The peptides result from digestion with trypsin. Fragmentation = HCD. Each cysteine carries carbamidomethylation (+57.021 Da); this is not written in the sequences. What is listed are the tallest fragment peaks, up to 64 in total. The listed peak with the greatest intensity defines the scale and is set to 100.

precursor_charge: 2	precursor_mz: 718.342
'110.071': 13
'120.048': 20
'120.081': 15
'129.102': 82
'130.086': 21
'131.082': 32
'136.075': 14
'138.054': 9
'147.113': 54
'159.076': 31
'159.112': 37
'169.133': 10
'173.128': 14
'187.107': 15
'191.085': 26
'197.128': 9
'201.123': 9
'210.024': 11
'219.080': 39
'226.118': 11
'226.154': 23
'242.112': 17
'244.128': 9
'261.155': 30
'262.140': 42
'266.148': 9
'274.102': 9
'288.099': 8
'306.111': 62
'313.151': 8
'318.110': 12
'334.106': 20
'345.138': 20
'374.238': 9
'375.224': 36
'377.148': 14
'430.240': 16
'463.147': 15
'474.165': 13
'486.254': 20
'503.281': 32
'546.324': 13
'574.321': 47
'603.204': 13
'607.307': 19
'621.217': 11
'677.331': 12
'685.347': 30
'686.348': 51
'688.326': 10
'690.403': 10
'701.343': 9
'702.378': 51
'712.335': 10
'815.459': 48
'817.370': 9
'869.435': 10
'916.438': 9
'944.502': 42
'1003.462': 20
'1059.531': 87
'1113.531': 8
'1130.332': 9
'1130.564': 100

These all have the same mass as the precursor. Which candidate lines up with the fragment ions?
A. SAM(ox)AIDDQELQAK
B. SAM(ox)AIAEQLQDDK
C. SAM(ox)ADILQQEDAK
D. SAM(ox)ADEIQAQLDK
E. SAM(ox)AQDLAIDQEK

Select D (SAM(ox)ADEIQAQLDK). A count of matched b and y ions gives 6 for A, 7 for B, 7 for C, 14 for D and 6 for E.

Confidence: 0.99
Labelled peaks: 129.102 -> y1-H2O; 130.086 -> y1-NH3; 131.082 -> a2; 147.113 -> y1; 159.076 -> b2; 191.085 -> int(AM(ox)-CO); 219.080 -> int(AM(ox)); 242.112 -> b3-CH4SO; 244.128 -> y2-H2O; 262.140 -> y2; 288.099 -> b3-H2O; 306.111 -> b3; 313.151 -> b4-CH4SO; 334.106 -> int(M(ox)AD); 375.224 -> y3; 377.148 -> b4; 463.147 -> int(M(ox)ADE); 474.165 -> b5-H2O; 486.254 -> y4-NH3; 503.281 -> y4; 574.321 -> y5; 603.204 -> b6-H2O; 621.217 -> b6; 685.347 -> y6-NH3; 702.378 -> y6; 815.459 -> y7; 944.502 -> y8; 1059.531 -> y9; 1113.531 -> y10-NH3; 1130.564 -> y10